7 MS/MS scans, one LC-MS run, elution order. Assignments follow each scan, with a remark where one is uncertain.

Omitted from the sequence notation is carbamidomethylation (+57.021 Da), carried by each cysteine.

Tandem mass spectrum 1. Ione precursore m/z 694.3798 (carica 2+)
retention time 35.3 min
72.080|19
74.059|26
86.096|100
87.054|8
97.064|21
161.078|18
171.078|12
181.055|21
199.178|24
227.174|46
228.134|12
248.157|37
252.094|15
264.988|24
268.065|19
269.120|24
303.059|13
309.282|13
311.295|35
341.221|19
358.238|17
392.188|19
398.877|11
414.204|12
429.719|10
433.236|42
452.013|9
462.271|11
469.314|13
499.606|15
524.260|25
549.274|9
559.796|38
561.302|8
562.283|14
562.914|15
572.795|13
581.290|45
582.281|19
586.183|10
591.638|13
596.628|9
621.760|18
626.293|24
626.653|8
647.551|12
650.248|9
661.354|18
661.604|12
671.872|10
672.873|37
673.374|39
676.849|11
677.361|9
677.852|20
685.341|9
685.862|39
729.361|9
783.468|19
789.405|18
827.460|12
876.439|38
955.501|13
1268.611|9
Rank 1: not identified

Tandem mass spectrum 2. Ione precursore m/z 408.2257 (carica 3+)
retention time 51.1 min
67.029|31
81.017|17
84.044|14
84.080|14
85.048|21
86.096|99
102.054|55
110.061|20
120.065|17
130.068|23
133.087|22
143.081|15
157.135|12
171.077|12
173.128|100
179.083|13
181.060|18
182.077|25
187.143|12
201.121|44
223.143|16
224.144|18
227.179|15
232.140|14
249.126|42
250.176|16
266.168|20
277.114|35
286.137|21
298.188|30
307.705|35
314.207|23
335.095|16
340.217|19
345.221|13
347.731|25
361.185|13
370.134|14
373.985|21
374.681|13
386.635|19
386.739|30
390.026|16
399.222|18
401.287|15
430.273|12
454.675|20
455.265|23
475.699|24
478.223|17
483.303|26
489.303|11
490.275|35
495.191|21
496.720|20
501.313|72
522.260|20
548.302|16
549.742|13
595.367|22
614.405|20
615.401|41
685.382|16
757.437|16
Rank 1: not identified

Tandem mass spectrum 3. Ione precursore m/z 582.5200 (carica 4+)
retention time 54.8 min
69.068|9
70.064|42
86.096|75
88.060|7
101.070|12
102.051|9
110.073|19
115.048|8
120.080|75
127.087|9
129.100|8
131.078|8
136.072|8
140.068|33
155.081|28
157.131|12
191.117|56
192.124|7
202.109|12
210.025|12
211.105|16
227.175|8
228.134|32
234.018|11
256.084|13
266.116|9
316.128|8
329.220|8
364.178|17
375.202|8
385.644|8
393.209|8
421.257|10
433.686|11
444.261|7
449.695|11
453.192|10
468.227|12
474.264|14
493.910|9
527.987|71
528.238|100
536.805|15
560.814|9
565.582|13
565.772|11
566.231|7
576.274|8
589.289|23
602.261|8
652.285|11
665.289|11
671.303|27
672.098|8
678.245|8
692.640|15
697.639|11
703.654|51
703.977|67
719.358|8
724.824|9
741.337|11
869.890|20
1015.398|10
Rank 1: AFPGTDEGAHMSTGLEHDELGR
ID confidence: 60%
Other contenders: anything else 40%
Fragment ions: 528.24 (y20++++ M+1), 86.10 (imm L/I), 120.08 (imm F), 527.99 (y20++++), 191.12 (a2), 70.06 (imm P), 671.30 (y19+++), 589.29 (y5), 110.07 (imm H), 474.26 (y4), 741.34 (y13++), 652.29 (y18+++)

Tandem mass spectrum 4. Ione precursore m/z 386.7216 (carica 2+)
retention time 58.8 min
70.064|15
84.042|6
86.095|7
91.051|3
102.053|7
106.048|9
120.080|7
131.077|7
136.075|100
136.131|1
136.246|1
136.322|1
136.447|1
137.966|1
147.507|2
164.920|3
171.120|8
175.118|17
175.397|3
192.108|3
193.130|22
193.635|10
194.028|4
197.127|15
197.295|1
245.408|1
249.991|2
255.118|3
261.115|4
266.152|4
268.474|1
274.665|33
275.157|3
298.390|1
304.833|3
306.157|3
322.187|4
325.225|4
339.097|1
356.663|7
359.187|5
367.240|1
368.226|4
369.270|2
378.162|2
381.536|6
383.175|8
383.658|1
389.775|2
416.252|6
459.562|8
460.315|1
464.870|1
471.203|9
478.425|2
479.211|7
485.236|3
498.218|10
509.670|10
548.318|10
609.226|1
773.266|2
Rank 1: no peptide assigned

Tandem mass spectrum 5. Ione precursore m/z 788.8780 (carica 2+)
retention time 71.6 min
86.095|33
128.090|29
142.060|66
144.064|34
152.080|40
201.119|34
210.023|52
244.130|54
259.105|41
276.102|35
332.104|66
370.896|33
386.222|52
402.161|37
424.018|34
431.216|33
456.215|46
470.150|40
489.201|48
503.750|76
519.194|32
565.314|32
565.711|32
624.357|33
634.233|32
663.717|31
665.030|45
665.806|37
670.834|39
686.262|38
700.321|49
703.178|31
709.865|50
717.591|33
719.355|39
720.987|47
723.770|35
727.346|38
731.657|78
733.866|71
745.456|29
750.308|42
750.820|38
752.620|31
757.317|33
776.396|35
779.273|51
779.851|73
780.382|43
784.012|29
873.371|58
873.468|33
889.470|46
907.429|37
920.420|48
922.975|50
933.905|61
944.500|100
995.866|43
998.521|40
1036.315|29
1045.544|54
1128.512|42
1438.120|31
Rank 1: TDDAETAVEEIVER
ID confidence: 55%
Other contenders: anything else 45%
Fragment ions: 944.50 (y8), 779.85 (parent-H2O++), 332.10 (b3), 1045.54 (y9), 686.26 (b7-H2O), 86.10 (imm L/I), 873.47 (y7)

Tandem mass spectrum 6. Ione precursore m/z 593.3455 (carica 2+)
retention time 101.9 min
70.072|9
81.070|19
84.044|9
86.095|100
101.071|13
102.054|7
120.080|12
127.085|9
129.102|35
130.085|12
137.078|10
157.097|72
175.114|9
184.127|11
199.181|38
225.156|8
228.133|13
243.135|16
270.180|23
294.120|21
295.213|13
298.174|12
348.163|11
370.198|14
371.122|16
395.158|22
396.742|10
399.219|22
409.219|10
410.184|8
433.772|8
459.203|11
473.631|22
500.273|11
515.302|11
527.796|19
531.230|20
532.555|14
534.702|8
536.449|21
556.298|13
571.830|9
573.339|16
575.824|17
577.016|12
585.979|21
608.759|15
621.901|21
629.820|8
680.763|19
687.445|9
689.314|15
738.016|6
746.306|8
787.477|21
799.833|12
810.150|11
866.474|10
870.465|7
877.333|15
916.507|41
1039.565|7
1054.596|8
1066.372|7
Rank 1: no reliable match

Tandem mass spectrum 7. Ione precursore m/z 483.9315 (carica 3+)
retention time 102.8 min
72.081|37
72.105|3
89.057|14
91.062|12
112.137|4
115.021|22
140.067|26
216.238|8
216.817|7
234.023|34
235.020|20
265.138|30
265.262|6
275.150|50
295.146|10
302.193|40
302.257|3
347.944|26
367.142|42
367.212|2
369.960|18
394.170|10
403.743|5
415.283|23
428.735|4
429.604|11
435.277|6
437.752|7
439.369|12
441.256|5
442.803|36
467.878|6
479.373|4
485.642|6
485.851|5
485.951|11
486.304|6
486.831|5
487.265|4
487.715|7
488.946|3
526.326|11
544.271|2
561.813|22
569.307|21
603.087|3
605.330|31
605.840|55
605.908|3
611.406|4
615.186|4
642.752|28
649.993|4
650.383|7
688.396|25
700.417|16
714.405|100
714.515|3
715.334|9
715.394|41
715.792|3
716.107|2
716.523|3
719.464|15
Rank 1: unidentified

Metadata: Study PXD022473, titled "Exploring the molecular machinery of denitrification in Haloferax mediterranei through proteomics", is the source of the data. The sample is from Haloferax mediterranei ATCC 33500. Sample conditions: strain: R-4 (ATCC 33500); material: membrane fraction (detergent micelles); genotype: wild type; treatment: anaerobic with 50 mM nitrate (denitrifying); time: 6 days anaerobic incubation; medium: 20% salt water with 0.5% yeast extract; extract: Triton X-100 solubilised membrane proteins; method: reversed-phase peptide LC, positive ESI QTOF, Auto MS/MS. Enzymatic digestion was performed using trypsin. The fragments were produced by CID.